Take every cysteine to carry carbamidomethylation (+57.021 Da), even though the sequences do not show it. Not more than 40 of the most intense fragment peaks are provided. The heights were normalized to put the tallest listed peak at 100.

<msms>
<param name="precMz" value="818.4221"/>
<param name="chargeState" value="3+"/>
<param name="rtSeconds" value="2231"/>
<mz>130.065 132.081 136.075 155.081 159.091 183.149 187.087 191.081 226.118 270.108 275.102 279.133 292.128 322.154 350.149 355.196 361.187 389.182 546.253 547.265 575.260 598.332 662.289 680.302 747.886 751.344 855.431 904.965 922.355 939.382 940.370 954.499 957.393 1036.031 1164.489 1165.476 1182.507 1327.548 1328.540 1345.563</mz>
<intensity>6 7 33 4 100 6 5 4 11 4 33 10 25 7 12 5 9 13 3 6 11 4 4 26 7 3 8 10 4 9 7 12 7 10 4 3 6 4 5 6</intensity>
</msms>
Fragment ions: 598.332 y11 2+; 747.886 y14 2+; 855.431 y16 2+; 904.965 y17 2+; 954.499 y18 2+; 1036.031 y19 2+; 270.108 b3; 546.253 b5; 136.075 immonium Y
Putative IDs:
1. N(deam)GPIYVVTNPSDNPTRPSPGTLR (high, 85%)
Calculated monoisotopic mass: 2452.2347 Da
Share of listed intensity explained: 20%
Cleavages seen: 7 of 22
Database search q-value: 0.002

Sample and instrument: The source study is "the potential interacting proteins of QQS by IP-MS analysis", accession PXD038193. Taxon: Arabidopsis thaliana. Anthers at flower stages 12-15 were collected; proteins were immunoprecipitated via the FLAG or GFP tag and analysed by LC-MS/MS on an LTQ instrument. The sample: material: anthers; time: flower stage 12-15; genotype: QQS overexpression (35S:QQS-GFP); extract: anti-GFP immunoprecipitation. Peptides were generated by digestion with trypsin. Tandem mass spectra were obtained on LTQ by means of HCD fragmentation.